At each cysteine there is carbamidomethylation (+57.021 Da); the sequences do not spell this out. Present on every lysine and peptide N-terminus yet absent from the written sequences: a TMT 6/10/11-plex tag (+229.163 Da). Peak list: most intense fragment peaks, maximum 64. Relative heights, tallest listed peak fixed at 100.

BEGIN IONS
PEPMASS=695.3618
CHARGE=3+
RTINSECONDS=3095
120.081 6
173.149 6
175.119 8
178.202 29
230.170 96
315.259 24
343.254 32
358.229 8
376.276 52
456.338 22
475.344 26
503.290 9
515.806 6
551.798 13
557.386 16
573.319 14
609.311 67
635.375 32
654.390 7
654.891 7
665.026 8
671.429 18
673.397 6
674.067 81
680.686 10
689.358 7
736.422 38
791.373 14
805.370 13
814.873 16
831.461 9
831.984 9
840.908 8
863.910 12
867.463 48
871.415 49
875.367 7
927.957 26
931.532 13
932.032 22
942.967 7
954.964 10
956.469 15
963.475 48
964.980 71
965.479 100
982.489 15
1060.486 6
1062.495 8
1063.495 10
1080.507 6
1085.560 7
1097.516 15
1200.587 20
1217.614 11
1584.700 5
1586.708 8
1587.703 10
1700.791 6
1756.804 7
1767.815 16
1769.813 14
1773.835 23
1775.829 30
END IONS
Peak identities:
y1 +K	376.276
y2 +V	475.344
y3 +C	635.375
y4 +T	736.422
y5 +M	867.463
y6 +D	982.489
y7 +D	1097.516
y11++	814.873
y12++ +L	871.415
b1 +I	343.254
b2 +L	456.338
b3 +T	557.386
b4 +N	671.429
b5 +C	831.461
b7++ +RD	551.798
b8 +D	1217.614
b8++	609.311
b11++ +MTC	805.370
b7-NH3	1085.560
b8-NH3	1200.587
a1	315.259
precursor-H2O+++	689.358
whole tag	230.170
Candidate: ILTNCRDDMTCVK
Match probability: 0.99
Elemental formula: C80[13C]8H152N22[15N]2O27S3
Calculated monoisotopic mass: 2083.0630 Da
Intensity explained: 47%
From protein: 4-trimethylaminobutyraldehyde dehydrogenase (Aldh9a1, Q9JLJ2)
Position in protein: 377-389
Organism: Mus musculus
Cleavage: one end was not made by the enzyme
Stretches of unproven order: none

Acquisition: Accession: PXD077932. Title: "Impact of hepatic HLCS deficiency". Organism: Mus musculus. Experimental condition: run type: fraction series; material: liver; genotype: Hlcs floxed; time: 24 h fasted; tmt mix: eGFP-injected control and iCre-injected Hlcs liver knockout; fraction: 8. Digestion was done with trypsin. Instrument used: Orbitrap Fusion Lumos. Fragmentation used: HCD.